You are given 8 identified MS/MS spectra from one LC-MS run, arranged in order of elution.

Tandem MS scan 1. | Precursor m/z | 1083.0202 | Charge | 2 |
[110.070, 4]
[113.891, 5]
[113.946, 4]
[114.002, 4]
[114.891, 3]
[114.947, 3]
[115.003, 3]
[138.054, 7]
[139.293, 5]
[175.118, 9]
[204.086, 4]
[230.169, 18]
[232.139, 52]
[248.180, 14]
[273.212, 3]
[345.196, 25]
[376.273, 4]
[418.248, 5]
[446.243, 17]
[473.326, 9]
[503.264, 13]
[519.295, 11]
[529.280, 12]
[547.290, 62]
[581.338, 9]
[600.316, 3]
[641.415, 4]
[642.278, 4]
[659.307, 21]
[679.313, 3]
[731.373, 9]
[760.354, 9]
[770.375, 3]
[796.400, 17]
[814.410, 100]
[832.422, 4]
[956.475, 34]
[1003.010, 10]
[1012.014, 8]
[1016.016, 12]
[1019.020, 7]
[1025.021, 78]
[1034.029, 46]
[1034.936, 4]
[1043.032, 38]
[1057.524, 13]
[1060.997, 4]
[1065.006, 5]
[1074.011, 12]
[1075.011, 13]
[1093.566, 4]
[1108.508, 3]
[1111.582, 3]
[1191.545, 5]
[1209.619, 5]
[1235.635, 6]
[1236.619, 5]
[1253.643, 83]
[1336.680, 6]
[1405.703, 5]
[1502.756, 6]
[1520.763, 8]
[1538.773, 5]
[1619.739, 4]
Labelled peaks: 175.118 -> y1+, 230.169 -> cleaved tag, 232.139 -> y2+, 345.196 -> b1+, 418.248 -> a2+, 446.243 -> b2+, 519.295 -> a3+, 529.280 -> b3-H2O+, 547.290 -> b3+, 642.278 -> y6-NH3+, 659.307 -> y6+, 731.373 -> b5+, 760.354 -> y7+, 814.410 -> b6-H3PO4+, 956.475 -> y9+, 1034.029 -> prec-H3PO4++, 1057.524 -> y10+, 1074.011 -> prec-H2O++, 1108.508 -> b8+, 1111.582 -> b9-H3PO4+, 1191.545 -> b9-H2O+, 1235.635 -> y12-H2O+, 1236.619 -> y12-NH3+, 1253.643 -> y12+, 1336.680 -> y13-H3PO4+, 1520.763 -> y15-H3PO4+
Shortlist:
#1 (tmt)-DTTPST(ph)PVTPVTPNTDGR [0.99]

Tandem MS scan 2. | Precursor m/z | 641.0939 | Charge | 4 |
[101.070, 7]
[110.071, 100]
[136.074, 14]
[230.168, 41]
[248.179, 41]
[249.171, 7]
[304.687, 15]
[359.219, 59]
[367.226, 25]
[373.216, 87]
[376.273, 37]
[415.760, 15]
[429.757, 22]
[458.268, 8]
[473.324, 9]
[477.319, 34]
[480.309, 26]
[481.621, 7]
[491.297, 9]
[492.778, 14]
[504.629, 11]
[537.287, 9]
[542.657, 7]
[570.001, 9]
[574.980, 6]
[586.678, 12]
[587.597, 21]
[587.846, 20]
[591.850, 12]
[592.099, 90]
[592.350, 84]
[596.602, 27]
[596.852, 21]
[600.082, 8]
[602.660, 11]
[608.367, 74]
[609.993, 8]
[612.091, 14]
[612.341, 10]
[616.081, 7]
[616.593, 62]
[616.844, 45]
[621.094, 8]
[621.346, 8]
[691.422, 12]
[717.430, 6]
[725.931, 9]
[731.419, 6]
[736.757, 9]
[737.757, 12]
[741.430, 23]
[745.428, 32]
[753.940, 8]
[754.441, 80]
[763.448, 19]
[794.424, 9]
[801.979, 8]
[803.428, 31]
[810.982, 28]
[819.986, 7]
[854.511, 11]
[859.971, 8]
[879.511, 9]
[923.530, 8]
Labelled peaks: 101.070 -> immonium Q, 110.071 -> immonium H, 136.074 -> immonium Y, 230.168 -> cleaved tag, 304.687 -> b3++, 367.226 -> b1+, 373.216 -> b4++, 376.273 -> y1+, 429.757 -> b5++, 458.268 -> b6++, 477.319 -> y2+, 480.309 -> b2+, 492.778 -> b7-H3PO4++, 608.367 -> b3+, 616.593 -> prec-H3PO4++++, 616.844 -> prec-H3PO4++++ isotope, 691.422 -> y8-H3PO4++, 717.430 -> a4+, 741.430 -> y4+, 745.428 -> b4+, 803.428 -> y10-H3PO4++, 854.511 -> y5+, 859.971 -> y11-H3PO4++, 923.530 -> y6-H3PO4+
Shortlist:
#1 (tmt)-HIQHLGS(ph)TK(tmt)S(ph)LTYTK(tmt) [0.90]
#2 (tmt)-HIQHLGS(ph)T(ph)K(tmt)SLTYTK(tmt) [0.10]

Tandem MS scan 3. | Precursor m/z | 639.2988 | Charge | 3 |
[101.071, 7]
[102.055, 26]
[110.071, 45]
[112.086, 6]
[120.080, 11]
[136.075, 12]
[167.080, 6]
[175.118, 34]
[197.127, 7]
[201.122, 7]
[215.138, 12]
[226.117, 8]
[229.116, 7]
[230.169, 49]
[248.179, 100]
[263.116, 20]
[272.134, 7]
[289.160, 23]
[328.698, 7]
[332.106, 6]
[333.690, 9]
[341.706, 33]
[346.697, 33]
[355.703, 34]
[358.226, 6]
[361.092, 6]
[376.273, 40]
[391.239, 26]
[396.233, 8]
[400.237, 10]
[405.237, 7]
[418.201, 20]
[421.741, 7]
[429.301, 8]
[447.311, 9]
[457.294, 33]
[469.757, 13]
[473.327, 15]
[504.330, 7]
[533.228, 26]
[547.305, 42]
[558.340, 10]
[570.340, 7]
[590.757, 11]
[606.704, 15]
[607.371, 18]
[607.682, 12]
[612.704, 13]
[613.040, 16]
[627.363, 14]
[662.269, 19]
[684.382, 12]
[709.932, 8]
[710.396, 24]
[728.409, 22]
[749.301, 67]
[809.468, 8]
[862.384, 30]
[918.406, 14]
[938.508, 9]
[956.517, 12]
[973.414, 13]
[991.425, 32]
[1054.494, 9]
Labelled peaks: 102.055 -> immonium E, 112.086 -> immonium R-NH3, 175.118 -> y1+, 230.169 -> cleaved tag, 272.134 -> y2-NH3+, 289.160 -> y2+, 332.106 -> int(SED), 358.226 -> b2+, 418.201 -> y3+, 429.301 -> a3+, 457.294 -> b3+, 533.228 -> y4+, 558.340 -> b4+, 627.363 -> b5-H3PO4+, 662.269 -> y5+, 728.409 -> b6-H3PO4+, 749.301 -> y6+, 862.384 -> y7+, 956.517 -> b8-H3PO4+, 973.414 -> y8-H2O+, 991.425 -> y8+, 1054.494 -> b8+
Shortlist:
#1 (tmt)-AGVTS(ph)TVELSEDENR [0.85]
#2 (tmt)-AGVTST(ph)VELSEDENR [0.10]

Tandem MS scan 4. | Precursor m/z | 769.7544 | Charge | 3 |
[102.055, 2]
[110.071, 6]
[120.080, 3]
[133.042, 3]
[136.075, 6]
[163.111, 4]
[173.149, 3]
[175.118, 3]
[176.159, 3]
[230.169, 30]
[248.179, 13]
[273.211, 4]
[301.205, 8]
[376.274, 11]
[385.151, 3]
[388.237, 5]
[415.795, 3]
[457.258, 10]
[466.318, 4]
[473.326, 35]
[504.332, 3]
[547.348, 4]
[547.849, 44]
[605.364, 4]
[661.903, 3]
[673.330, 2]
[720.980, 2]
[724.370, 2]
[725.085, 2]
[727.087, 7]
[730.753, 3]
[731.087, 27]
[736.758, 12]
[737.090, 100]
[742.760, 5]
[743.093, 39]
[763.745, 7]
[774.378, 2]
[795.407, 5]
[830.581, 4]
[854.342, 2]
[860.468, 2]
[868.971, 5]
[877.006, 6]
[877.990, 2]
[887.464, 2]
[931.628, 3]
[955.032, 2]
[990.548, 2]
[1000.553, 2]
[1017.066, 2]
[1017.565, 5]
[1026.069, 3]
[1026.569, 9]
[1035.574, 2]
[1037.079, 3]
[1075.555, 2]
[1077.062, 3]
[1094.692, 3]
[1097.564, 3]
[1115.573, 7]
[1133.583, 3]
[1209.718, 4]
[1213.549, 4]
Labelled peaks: 102.055 -> immonium E, 136.075 -> immonium Y, 230.169 -> cleaved tag, 273.211 -> a1+, 301.205 -> b1+, 376.274 -> y1+, 388.237 -> b2+, 415.795 -> y3++, 457.258 -> b3-H3PO4+, 466.318 -> y4++, 473.326 -> y2+, 547.849 -> y5++, 605.364 -> y6++, 661.903 -> y7++, 673.330 -> b5-H3PO4+, 737.090 -> prec-H3PO4+++, 763.745 -> prec-H2O+++, 774.378 -> b6-H3PO4+, 830.581 -> y3+, 854.342 -> b6-H2O+, 868.971 -> b12-H3PO4++, 877.006 -> y11++, 887.464 -> b7-H3PO4+, 931.628 -> y4+, 955.032 -> y13-H3PO4++, 1000.553 -> b8-H3PO4+, 1094.692 -> y5+, 1115.573 -> b9-H3PO4+, 1209.718 -> y6+, 1213.549 -> b9+
Shortlist:
#1 (tmt)-ASS(ph)SETLLDYTK(tmt)PK(tmt) [0.90]
#2 (tmt)-ASSS(ph)ETLLDYTK(tmt)PK(tmt) [0.05]

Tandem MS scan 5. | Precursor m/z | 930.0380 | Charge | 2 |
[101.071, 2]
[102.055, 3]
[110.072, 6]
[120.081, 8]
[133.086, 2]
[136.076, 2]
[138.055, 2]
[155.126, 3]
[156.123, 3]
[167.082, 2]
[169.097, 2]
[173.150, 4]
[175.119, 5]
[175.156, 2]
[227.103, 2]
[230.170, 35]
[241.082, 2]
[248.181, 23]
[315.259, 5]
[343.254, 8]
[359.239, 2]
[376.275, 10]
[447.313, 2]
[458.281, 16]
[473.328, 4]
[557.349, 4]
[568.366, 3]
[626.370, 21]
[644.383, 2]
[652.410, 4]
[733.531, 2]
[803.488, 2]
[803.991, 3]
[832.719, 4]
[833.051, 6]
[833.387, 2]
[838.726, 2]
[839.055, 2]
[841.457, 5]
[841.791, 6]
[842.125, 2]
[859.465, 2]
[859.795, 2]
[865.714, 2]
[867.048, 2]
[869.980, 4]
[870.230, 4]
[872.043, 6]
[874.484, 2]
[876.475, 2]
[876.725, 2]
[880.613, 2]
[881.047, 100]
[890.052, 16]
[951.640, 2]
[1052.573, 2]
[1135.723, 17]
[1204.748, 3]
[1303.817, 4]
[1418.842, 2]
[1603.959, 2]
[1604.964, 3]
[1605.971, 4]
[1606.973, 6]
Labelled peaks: 120.081 -> immonium F, 230.170 -> cleaved tag, 315.259 -> a1+, 343.254 -> b1+, 376.275 -> y1+, 458.281 -> b2+, 557.349 -> b3+, 568.366 -> y6++, 626.370 -> b4-H3PO4+, 652.410 -> y8-H3PO4++, 733.531 -> y2+, 881.047 -> prec-H3PO4++, 951.640 -> y4+, 1135.723 -> y6+, 1204.748 -> y7-H3PO4+, 1303.817 -> y8-H3PO4+, 1418.842 -> y9-H3PO4+
Shortlist:
#1 (tmt)-IDVS(ph)PSAFK(tmt)K(tmt) [0.99]

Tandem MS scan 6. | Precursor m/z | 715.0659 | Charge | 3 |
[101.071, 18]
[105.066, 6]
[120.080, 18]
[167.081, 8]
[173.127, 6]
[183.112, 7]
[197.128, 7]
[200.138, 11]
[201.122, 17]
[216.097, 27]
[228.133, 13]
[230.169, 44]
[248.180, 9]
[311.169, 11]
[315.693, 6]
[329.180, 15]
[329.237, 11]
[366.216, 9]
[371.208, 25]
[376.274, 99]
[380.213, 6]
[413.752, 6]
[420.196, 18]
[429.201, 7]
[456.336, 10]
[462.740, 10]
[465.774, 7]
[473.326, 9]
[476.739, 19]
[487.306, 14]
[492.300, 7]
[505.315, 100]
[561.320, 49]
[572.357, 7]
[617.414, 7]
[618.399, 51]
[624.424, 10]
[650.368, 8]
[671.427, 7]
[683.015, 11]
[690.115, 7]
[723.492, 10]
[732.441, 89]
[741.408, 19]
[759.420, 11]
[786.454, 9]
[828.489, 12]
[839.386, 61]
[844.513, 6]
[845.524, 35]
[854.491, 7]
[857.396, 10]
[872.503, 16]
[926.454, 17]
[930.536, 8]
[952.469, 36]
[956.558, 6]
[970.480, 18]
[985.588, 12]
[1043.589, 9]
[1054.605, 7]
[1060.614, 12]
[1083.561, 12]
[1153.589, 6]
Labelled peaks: 101.071 -> immonium Q, 173.127 -> int(LS-CO), 183.112 -> int(LS-H2O), 200.138 -> int(LN-CO), 201.122 -> int(LS), 216.097 -> int(SQ), 228.133 -> int(LN), 230.169 -> cleaved tag, 311.169 -> int(LSQ-H2O), 329.180 -> int(LSQ), 329.237 -> b1+, 376.274 -> y1+, 487.306 -> y2-H2O+, 492.300 -> b2+, 505.315 -> y2+, 561.320 -> b3-H3PO4+, 618.399 -> y3+, 732.441 -> y4+, 759.420 -> b5-H3PO4+, 839.386 -> b5-H2O+, 845.524 -> y5+, 857.396 -> b5+, 872.503 -> b6-H3PO4+, 952.469 -> b6-H2O+, 956.558 -> y6-NH3+, 970.480 -> b6+, 985.588 -> b7-H3PO4+, 1043.589 -> y7-NH3+, 1060.614 -> y7+, 1083.561 -> b7+
Shortlist:
#1 (tmt)-VYS(ph)PTILSQLNLEK(tmt) [0.99]

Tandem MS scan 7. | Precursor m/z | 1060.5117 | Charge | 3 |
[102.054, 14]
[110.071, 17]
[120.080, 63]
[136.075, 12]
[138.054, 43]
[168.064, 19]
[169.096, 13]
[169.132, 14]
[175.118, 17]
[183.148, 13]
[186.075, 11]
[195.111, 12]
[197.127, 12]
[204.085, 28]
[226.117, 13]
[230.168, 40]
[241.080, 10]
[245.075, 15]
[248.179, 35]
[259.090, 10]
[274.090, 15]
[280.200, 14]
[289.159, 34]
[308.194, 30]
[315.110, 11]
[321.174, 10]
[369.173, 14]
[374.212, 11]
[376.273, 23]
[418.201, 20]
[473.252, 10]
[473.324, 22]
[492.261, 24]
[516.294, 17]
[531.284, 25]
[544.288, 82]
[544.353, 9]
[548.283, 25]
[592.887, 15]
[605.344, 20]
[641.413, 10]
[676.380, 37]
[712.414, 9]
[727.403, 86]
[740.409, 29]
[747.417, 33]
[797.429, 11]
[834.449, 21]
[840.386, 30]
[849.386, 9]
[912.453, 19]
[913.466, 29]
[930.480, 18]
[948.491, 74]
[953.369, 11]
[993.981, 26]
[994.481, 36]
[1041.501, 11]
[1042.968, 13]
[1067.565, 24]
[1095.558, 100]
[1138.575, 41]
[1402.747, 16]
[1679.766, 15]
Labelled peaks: 102.054 -> immonium E, 120.080 -> immonium F, 169.132 -> int(PV-CO), 175.118 -> y1+, 195.111 -> int(PP), 197.127 -> int(PV), 226.117 -> int(PQ), 230.168 -> cleaved tag, 289.159 -> y2+, 308.194 -> int(PPL), 315.110 -> int(PGC(cam)), 418.201 -> y3+, 492.261 -> b2+, 531.284 -> y4+, 605.344 -> b3+, 676.380 -> b4+, 727.403 -> y6+, 747.417 -> b5+, 834.449 -> b6+, 840.386 -> y16-H3PO4++, 913.466 -> y8+, 930.480 -> b7-H2O+, 948.491 -> b7+, 993.981 -> y19-H3PO4++, 994.481 -> y19-H3PO4++ isotope, 1042.968 -> y19++, 1067.565 -> a8+, 1095.558 -> b8+, 1138.575 -> y10+, 1402.747 -> b11+, 1679.766 -> y16-H3PO4+
Shortlist:
#1 (tmt)-FDLAASNFPPLPGC(cam)SAS(ph)PQGEPVLENR [0.85]
#2 (tmt)-FDLAASNFPPLPGC(cam)S(ph)ASPQGEPVLENR [0.10]

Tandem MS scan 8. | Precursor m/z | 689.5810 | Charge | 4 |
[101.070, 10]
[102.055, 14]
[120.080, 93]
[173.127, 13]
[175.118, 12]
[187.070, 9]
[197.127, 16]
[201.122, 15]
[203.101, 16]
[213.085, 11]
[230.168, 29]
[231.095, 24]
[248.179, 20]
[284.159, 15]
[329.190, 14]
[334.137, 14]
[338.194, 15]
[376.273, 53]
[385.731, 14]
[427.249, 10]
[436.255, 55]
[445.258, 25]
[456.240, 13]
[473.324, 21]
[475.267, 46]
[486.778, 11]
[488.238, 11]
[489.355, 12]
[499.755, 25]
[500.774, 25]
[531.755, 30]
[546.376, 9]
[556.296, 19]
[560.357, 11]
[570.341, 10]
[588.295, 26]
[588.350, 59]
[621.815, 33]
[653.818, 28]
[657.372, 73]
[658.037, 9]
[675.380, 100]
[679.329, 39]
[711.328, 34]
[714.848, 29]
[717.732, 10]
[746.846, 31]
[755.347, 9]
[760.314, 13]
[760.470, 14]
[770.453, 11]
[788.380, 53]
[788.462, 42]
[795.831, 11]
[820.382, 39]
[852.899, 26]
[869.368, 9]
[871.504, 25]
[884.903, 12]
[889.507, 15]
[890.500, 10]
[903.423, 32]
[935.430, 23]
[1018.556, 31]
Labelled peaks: 102.055 -> immonium E, 120.080 -> immonium F, 173.127 -> int(LS-CO), 175.118 -> y1+, 187.070 -> int(AD), 201.122 -> int(LS), 203.101 -> int(TE-CO), 213.085 -> int(TE-H2O), 230.168 -> cleaved tag, 231.095 -> int(TE), 329.190 -> y6-H3PO4++, 334.137 -> int(FAD), 475.267 -> b3+, 560.357 -> a4+, 570.341 -> b4-H2O+, 588.350 -> b4+, 653.818 -> y12-H3PO4++, 657.372 -> b5-H2O+, 675.380 -> b5+, 711.328 -> y13-H3PO4++, 746.846 -> y14-H3PO4++, 755.347 -> y6+, 760.314 -> y13++, 760.470 -> a6+, 770.453 -> b6-H2O+, 788.462 -> b6+, 795.831 -> y14++, 820.382 -> y15-H3PO4++, 869.368 -> y15++, 871.504 -> b7-H2O+, 884.903 -> y16-H3PO4++, 889.507 -> b7+, 935.430 -> y17-H3PO4++, 1018.556 -> b8+
Shortlist:
#1 (tmt)-SGTLSITEFADM(ox)LSGNMSGIRS(ph)R [0.98]

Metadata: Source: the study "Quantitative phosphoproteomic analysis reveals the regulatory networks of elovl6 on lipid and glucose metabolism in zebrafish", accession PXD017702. Taxon: Danio rerio. The sample: material: liver; extract: IMAC phosphopeptide enrichment; tmt mix: wild type and elovl6 knockout livers. Proteolytic enzyme: trypsin. Peptides were fragmented with HCD and the spectra were recorded on Q Exactive Plus.